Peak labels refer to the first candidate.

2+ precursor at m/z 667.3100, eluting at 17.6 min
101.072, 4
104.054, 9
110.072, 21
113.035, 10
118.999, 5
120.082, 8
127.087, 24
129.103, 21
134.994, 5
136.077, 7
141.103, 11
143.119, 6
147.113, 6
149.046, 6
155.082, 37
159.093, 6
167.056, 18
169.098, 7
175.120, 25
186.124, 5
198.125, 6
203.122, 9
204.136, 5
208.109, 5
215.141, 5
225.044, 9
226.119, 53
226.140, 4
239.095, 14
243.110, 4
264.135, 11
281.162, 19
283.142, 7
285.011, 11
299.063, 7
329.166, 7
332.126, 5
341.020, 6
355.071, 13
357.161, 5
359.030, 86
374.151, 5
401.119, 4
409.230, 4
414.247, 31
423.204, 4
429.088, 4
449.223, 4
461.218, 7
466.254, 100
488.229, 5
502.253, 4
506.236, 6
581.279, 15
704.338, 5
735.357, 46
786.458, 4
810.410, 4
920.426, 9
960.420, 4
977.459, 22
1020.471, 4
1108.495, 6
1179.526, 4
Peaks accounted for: 466.254 (y4); 226.119 (b3); 735.357 (y7); 155.082 (b2); 175.120 (y1); 127.087 (a2); 977.459 (y10); 110.072 (imm H); 581.279 (y5); 141.103 (internal-PA-CO); 104.054 (imm M); 920.426 (y9); 283.142 (internal-GQP); 329.166 (a4); 169.098 (internal-PA); 198.125 (a3); 1108.495 (y11); 357.161 (b4); 374.151 (internal-MGGQ); 208.109 (b3-H2O); 409.230 (y3); 243.110 (internal-GGQ); 960.420 (y10-NH3); 101.072 (imm Q); 449.223 (y4-NH3); 1179.526 (y12)
Hits:
  GPAMGGQPGN[Deamidated]GPHR | 99%
PTMs: deamidation on N10; Theoretical neutral mass: 1332.5993 Da; Mass error: +4.6 ppm; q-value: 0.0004; Observed mass: 1332.605 Da

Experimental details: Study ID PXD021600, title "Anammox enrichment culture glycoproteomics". Organisms in this study: Candidatus Kuenenia stuttgartensis and Candidatus Brocadia sapporoensis. Experimental condition: material: enrichment culture biomass. Peptides were generated by digestion with trypsin. MS instrument: Q Exactive | fragmentation: HCD.